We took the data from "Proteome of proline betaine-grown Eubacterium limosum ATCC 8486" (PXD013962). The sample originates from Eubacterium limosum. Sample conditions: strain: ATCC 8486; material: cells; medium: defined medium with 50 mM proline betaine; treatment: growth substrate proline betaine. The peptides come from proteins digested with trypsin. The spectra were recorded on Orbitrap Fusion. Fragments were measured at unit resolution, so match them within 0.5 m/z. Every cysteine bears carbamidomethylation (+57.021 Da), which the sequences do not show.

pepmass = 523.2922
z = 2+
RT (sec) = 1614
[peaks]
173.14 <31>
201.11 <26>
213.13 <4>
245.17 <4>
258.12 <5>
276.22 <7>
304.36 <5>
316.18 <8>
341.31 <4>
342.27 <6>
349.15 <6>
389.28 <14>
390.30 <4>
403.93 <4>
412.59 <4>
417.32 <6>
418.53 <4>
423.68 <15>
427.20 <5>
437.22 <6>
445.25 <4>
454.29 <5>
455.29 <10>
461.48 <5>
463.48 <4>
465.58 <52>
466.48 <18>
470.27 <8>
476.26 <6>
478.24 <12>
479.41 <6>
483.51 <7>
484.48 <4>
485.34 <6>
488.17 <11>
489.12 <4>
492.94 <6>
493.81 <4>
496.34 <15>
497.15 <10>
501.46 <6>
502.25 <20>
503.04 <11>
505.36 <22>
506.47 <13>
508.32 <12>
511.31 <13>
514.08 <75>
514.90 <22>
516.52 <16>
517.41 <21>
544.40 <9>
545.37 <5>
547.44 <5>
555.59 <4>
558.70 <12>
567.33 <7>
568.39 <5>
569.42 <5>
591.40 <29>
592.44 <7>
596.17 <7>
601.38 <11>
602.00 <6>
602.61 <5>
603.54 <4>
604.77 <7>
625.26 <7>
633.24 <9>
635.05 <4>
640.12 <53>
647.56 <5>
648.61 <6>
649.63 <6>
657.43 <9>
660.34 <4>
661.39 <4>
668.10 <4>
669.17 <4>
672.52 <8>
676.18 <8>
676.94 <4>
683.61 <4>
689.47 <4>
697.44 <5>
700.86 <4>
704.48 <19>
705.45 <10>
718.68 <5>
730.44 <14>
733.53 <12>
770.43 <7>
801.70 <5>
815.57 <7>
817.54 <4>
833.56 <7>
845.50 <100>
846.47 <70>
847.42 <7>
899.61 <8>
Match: SLDEVILEK
P(correct): 99%
Formula: C46H80N10O17; Intensity explained: 37%; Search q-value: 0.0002
Peak annotations: 276.22: y2; 389.28: y3; 502.25: y4; 601.38: y5; 730.44: y6; 845.50: y7; 201.11: b2; 316.18: b3; 445.25: b4; 544.40: b5; 657.43: b6; 770.43: b7; 258.12: y2-H2O; 485.34: y4-NH3; 427.20: b4-H2O; 173.14: a2; 514.08: prec-H2O²⁺; 390.30: y3 M+1; 846.47: y7 M+1